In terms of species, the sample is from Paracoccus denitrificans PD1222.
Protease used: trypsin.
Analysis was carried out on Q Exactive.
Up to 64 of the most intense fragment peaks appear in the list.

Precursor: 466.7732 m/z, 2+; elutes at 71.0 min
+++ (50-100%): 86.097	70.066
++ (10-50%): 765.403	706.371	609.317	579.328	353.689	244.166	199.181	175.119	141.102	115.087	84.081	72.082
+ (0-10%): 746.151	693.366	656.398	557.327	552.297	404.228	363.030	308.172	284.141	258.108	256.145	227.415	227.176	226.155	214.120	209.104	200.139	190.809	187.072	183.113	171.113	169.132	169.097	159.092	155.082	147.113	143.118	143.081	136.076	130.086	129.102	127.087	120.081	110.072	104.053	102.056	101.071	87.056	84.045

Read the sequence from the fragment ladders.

Precursor (2+) at m/z 466.7732: neutral mass 931.532 Da.

With water plus a proton (19.018) as the starting point, the y ladder from the C-terminus reads:
y1 175.119: +156.101 = R
y 552.297: +377.178 = unidentified residues
y 609.317: +57.020 = G
y 706.371: +97.054 = P
Gap from the last y ion to MH+: 226.17 = a mass that would fit L/I + L/I

Sequence with mass gaps: {226.17}PG{377.178}R.

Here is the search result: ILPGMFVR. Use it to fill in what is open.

IL weighs 226.168, for the gap of 226.17.
MFV weighs 377.177, for the gap of 377.178.
Whole peptide: calculated 931.531 Da, measured 931.532.

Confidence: high
Annotated peaks: y1 +R (175.119), y4 +MFV (552.297), y5 +G (609.317), y6 +P (706.371), y6 2+ (353.689), b2 +IL (227.176), y3-NH3 (404.228), a2 (199.181), internal-PG-CO (127.087), internal-PG (155.082), immonium P (70.066), immonium V (72.082), immonium L/I (86.097), immonium M (104.053), immonium F (120.081)